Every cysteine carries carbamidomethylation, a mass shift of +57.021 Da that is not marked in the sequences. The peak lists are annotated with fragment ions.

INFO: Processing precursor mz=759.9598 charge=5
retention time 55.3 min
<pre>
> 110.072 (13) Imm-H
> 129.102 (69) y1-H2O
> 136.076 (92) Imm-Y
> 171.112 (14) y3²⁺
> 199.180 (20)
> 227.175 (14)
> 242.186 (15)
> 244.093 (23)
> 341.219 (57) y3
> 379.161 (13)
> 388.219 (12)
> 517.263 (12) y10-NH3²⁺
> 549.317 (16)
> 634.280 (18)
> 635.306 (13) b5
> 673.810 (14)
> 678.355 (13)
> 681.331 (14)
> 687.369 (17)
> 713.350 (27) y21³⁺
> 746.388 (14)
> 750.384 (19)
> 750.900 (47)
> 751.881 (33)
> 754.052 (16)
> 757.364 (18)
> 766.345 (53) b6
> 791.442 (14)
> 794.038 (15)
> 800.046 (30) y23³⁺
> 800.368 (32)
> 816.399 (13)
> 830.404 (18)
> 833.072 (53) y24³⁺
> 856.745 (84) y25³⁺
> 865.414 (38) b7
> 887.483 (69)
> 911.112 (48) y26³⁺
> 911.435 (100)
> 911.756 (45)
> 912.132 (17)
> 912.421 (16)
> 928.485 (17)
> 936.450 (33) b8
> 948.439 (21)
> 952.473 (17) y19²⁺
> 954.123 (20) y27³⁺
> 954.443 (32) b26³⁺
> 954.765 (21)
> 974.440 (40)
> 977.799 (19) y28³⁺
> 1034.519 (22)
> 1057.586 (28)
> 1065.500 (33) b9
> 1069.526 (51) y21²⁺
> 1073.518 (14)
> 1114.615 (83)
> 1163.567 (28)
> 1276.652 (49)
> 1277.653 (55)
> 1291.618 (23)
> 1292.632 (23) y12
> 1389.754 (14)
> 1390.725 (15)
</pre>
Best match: VKDEYMVAEYAVEMPHSSVGGSHLEDASGEIHPPK
ID confidence: high
Alternative assignments: none close
Monoisotopic mass: 3794.7556 Da; Mass error: +1.8 ppm; Cleavages seen: 13 of 34; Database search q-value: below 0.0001
Probably co-isolated: DAGYGGISLAVEGPSK (2+, m/z 760.89): b3 at 244.093, y4 at 388.219, y7 at 687.369, y9 at 887.483, y12 at 1114.615

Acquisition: The sample was taken from Mus musculus. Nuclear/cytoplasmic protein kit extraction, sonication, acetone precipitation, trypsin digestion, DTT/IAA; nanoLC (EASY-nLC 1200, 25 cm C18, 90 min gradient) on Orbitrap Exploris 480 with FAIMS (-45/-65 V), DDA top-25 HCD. Sample details: material: primary myoblasts; genotype: floxed control (Tnf flox); time: 2 days differentiation; extract: nuclear protein fraction. Digestion: trypsin. Instrument = Orbitrap Exploris 480; fragmentation = HCD.